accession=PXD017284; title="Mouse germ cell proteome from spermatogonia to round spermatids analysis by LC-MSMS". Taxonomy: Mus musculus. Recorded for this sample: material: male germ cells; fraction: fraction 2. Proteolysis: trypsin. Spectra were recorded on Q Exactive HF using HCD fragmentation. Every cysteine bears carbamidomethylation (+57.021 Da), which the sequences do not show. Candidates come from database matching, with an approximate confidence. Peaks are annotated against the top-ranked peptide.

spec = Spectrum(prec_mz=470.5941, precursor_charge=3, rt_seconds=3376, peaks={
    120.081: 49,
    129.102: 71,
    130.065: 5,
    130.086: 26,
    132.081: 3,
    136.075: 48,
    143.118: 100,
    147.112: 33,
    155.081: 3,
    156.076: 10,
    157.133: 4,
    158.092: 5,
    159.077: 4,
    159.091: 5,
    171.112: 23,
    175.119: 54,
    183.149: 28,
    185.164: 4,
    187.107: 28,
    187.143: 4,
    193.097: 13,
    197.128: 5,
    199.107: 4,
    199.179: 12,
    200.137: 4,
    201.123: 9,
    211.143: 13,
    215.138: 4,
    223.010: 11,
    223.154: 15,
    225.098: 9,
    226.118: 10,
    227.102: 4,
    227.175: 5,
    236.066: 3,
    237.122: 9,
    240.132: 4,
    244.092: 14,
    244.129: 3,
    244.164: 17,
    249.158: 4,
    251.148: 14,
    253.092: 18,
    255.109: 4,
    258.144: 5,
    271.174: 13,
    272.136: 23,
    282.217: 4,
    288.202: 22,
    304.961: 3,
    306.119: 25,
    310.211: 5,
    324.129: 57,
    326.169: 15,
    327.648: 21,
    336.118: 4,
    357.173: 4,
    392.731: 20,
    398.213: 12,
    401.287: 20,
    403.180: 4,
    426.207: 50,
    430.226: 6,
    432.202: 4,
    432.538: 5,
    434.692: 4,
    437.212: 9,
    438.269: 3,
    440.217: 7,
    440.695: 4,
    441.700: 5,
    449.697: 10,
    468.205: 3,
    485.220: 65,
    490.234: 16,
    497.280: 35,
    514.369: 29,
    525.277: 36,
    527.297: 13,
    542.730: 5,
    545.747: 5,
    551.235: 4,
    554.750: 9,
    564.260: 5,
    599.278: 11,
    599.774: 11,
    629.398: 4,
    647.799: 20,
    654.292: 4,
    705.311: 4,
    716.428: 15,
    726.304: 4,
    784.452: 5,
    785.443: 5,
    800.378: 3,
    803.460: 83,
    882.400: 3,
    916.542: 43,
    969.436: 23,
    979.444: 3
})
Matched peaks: 143.12 is a2, 803.46 is y7, 324.13 is int. ADH, 175.12 is y1, 916.54 is y8, 514.37 is y4, 171.11 is b2, 288.20 is y2, 401.29 is y3, 716.43 is y6, 271.17 is y2-NH3, 437.21 is int. ADHL, 158.09 is y1-NH3, 785.44 is y7-H2O, 403.18 is int. LSSD, 357.17 is b4, 629.40 is y5
Sequences that fit: {"AVADHLSSDLILR": "high"}
Modifications: none
Formula: C61H104N18O20
Monoisotopic mass: 1408.7674 Da
Precursor error: -4.9 ppm
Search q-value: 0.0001
From protein: RNA helicase (Ddx43, D3Z6P9)
Organism: Mus musculus
Neutral mass: 1408.760 Da